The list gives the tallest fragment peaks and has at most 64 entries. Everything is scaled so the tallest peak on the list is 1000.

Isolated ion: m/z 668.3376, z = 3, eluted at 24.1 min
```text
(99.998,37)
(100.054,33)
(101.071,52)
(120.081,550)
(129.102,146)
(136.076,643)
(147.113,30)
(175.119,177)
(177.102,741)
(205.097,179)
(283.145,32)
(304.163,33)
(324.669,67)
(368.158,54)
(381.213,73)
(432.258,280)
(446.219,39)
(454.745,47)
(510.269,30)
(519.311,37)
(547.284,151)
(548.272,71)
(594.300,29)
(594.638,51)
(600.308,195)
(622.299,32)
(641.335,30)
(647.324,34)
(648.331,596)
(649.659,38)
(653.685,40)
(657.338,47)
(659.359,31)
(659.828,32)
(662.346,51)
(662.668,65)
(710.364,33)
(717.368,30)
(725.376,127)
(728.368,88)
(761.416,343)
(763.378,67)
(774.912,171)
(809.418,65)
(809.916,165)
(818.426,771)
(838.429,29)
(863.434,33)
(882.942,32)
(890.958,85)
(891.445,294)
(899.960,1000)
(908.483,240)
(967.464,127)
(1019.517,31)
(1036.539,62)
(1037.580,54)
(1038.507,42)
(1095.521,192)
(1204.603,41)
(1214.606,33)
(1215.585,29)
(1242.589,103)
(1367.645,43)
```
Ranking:
#1 GFYSVRQEQFLTDKER	0.99
Calculated monoisotopic mass: 2001.9908 Da
Precursor mass error: +0.1 ppm
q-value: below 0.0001
Protein match: Methionine--tRNA ligase (Amuc_2103, B2UPN4)
Residues: 136-151
Neutral mass: 2001.991 Da
Stretches of unproven order: G1-F2
Identified fragments: 175.12 [y1] | 304.16 [y2] | 432.26 [y3] | 547.28 [y4] | 648.33 [y5] | 324.67 [y5(2+)] | 761.42 [y6] | 381.21 [y6(2+)] | 908.48 [y7] | 454.75 [y7(2+)] | 1036.54 [y8] | 647.32 [y10(2+)] | 725.38 [y11(2+)] | 774.91 [y12(2+)] | 818.43 [y13(2+)] | 899.96 [y14(2+)] | 600.31 [y14(3+)] | 205.10 [b2] | 368.16 [b3] | 710.36 [b6] | 838.43 [b7] | 967.46 [b8] | 1095.52 [b9] | 1242.59 [b10] | 1019.52 [y8-NH3] | 809.42 [y13-H2O(2+)] | 809.92 [y13-NH3(2+)] | 890.96 [y14-H2O(2+)] | 177.10 [a2] | 662.67 [p-NH3(3+)] | 101.07 [immonium Q] | 120.08 [immonium F] | 136.08 [immonium Y]

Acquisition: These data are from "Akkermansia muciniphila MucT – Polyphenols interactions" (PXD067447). Species of origin: Akkermansia muciniphila ATCC BAA-835. Conditions of this sample: strain: MucT (ATCC BAA-835); material: cells; medium: basal medium; treatment: vehicle control; time: 21 h. The sample was digested using trypsin. Acquisition details: instrument Orbitrap Exploris 480, fragmentation HCD.